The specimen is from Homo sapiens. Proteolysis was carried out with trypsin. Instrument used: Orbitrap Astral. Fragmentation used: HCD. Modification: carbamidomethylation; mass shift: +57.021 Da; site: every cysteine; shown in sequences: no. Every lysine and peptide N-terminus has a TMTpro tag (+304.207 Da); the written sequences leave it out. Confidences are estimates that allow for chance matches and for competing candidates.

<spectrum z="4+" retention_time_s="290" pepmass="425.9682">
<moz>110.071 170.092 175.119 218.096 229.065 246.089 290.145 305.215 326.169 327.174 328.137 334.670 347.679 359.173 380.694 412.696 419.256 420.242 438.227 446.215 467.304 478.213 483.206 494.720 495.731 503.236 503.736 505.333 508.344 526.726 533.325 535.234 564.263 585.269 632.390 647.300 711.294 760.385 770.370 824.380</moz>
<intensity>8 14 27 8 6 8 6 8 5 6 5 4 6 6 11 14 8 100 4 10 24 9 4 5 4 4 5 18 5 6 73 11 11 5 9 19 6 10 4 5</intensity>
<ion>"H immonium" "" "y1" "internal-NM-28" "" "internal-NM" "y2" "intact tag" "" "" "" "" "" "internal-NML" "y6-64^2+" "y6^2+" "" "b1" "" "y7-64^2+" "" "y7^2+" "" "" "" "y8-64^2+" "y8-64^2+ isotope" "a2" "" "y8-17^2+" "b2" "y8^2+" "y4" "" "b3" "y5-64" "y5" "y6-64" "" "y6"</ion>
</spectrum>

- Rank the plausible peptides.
  DIVNMLM(ox)HHDR
Conf.: secure, 99%